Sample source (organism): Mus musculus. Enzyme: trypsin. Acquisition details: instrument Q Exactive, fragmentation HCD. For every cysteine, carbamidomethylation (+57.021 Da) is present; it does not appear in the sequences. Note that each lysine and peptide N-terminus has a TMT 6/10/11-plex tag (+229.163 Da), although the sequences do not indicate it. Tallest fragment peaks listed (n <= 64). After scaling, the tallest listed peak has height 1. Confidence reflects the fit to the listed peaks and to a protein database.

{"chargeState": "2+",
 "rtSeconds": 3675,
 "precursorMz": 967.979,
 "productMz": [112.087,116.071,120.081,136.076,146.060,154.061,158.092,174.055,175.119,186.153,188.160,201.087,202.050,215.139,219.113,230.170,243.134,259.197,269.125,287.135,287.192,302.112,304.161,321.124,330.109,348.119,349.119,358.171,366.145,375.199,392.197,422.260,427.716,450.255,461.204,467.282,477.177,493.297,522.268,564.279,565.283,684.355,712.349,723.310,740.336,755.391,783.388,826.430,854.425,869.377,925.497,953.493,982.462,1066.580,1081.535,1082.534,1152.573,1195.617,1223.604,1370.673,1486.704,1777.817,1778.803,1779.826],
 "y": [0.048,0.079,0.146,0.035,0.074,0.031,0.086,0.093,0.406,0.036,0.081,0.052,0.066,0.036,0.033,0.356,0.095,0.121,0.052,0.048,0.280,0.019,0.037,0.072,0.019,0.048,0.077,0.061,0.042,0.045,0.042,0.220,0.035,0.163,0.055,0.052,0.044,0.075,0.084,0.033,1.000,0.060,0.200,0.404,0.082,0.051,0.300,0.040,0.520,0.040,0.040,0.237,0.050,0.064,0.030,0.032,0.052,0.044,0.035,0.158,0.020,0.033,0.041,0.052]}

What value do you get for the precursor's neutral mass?
1933.943 Da, the result of (m/z minus 1.00728) times 2.

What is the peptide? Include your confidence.
1. GYDFAAVLEW[+31.9898]FAER | 90%

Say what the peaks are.
imm(R-NH3) at 112.09; imm(F) at 120.08; imm(Y) at 136.08; y1-NH3 at 158.09; y1 at 175.12; int. AE at 201.09; int. LE-CO at 215.14; int. FA at 219.11; cleaved tag at 230.17; int. LE at 243.13; a1 at 259.20; y2-NH3 at 287.14; b1 at 287.19; y2 at 304.16; int. EW[+31.9898]-H2O at 330.11; int. EW[+31.9898] at 348.12; y3-NH3 at 358.17; int. W[+31.9898]F at 366.15; y3 at 375.20; a2 at 422.26; b2 at 450.26; int. LEW[+31.9898] at 461.20; y4 at 522.27; b3 at 565.28; a4 at 684.36; b4 at 712.35; y5-NH3 at 723.31; y5 at 740.34; a5 at 755.39; b5 at 783.39; a6 at 826.43; b6 at 854.43; y6 at 869.38; a7 at 925.50; b7 at 953.49; y7 at 982.46; b8 at 1066.58; y8 at 1081.54; y8 13C at 1082.53; y9 at 1152.57; b9 at 1195.62; y10 at 1223.60; y11 at 1370.67

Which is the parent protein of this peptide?
EH domain-containing protein 3 (Ehd3, Q9QXY6), residues 168 to 181; number of other genes with the same peptide: 1.